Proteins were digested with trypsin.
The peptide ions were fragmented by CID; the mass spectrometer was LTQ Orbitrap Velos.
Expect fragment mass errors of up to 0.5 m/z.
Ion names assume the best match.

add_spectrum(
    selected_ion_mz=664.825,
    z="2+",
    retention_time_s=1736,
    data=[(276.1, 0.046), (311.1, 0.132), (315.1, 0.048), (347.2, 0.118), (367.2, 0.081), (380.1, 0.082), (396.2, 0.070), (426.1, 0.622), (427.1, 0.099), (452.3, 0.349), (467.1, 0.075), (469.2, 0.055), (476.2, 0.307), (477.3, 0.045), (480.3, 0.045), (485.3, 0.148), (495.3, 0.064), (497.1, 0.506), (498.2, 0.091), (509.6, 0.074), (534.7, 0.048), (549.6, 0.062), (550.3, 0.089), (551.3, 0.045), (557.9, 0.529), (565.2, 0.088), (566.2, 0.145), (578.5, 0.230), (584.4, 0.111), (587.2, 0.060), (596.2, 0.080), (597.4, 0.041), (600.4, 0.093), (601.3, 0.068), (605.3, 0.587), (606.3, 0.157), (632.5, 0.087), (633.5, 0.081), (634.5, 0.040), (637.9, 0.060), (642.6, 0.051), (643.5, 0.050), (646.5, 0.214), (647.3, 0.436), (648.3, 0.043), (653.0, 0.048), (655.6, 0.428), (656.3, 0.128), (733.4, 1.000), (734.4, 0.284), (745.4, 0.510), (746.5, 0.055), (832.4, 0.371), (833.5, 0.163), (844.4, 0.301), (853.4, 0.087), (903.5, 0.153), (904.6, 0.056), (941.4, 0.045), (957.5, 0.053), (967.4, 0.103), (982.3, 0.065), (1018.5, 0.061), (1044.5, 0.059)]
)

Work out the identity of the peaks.
y2	276.1
y3	347.2
y4	476.2
y5	605.3
y6	733.4
y6 2+	367.2
y7	832.4
y8	903.5
y8 2+	452.3
y9	1018.5
b3	311.1
b4	426.1
b5	497.1
b6	596.2
b8	853.4
b9	982.3
y5-H2O	587.2
y11-H2O 2+	600.4
b5-NH3	480.3
a5	469.2
prec-H2O 2+	655.6
b4 iso1	427.1
y4 iso1	477.3
b5 iso1	498.2
y5 iso1	606.3
y6 iso1	734.4
y7 iso1	833.5
y8 iso1	904.6

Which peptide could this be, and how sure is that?
[-17.0265]-QAQDAVKEEATR (confident, 99%)

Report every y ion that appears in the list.
y2, y3, y4, y5, y6, y7, y8 and y9.